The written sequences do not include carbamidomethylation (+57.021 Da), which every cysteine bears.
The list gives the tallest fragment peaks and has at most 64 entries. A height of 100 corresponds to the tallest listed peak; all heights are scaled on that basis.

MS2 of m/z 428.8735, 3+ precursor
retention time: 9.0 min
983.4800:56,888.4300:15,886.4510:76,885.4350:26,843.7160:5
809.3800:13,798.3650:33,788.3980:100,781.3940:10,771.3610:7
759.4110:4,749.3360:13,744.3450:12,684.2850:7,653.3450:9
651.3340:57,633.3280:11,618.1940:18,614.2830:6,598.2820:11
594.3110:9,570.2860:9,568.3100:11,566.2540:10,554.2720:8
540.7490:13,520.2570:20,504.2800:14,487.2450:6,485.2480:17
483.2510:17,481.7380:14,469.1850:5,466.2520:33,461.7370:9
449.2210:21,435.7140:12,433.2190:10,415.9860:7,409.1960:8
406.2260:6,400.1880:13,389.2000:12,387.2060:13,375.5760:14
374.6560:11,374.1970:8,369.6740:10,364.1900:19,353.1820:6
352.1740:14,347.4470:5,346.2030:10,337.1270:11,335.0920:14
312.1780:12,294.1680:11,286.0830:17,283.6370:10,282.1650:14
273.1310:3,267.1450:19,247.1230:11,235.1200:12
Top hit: GMNPPHGQPGHR
Confidence: very high, 99%
Formula: C53H81N21O15S | Calculated monoisotopic mass: 1283.5942 Da | Precursor error: +3.5 ppm | Explained intensity: 30% | Bonds covered: 6 of 11 | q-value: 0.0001
Peak identities:
983.4800:56 = unknown,888.4300:15 = unknown,886.4510:76 = unknown,885.4350:26 = y8,843.7160:5 = unknown
809.3800:13 = unknown,798.3650:33 = unknown,788.3980:100 = y7,781.3940:10 = unknown,771.3610:7 = y7-NH3
759.4110:4 = unknown,749.3360:13 = unknown,744.3450:12 = unknown,684.2850:7 = unknown,653.3450:9 = unknown
651.3340:57 = y6,633.3280:11 = unknown,618.1940:18 = unknown,614.2830:6 = unknown,598.2820:11 = unknown
594.3110:9 = y5,570.2860:9 = unknown,568.3100:11 = unknown,566.2540:10 = unknown,554.2720:8 = unknown
540.7490:13 = unknown,520.2570:20 = unknown,504.2800:14 = unknown,487.2450:6 = unknown,485.2480:17 = unknown
483.2510:17 = unknown,481.7380:14 = unknown,469.1850:5 = unknown,466.2520:33 = y4,461.7370:9 = unknown
449.2210:21 = y4-NH3,435.7140:12 = unknown,433.2190:10 = unknown,415.9860:7 = unknown,409.1960:8 = unknown
406.2260:6 = unknown,400.1880:13 = unknown,389.2000:12 = unknown,387.2060:13 = unknown,375.5760:14 = unknown
374.6560:11 = unknown,374.1970:8 = unknown,369.6740:10 = unknown,364.1900:19 = unknown,353.1820:6 = unknown
352.1740:14 = y3-NH3,347.4470:5 = unknown,346.2030:10 = unknown,337.1270:11 = unknown,335.0920:14 = unknown
312.1780:12 = y2,294.1680:11 = y2-H2O,286.0830:17 = b3-NH3,283.6370:10 = unknown,282.1650:14 = unknown
273.1310:3 = unknown,267.1450:19 = unknown,247.1230:11 = unknown,235.1200:12 = unknown

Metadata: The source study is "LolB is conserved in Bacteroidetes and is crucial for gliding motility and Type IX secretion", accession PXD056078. Sample: Flavobacterium johnsoniae. Enzyme: trypsin. These spectra were measured on timsTOF Pro.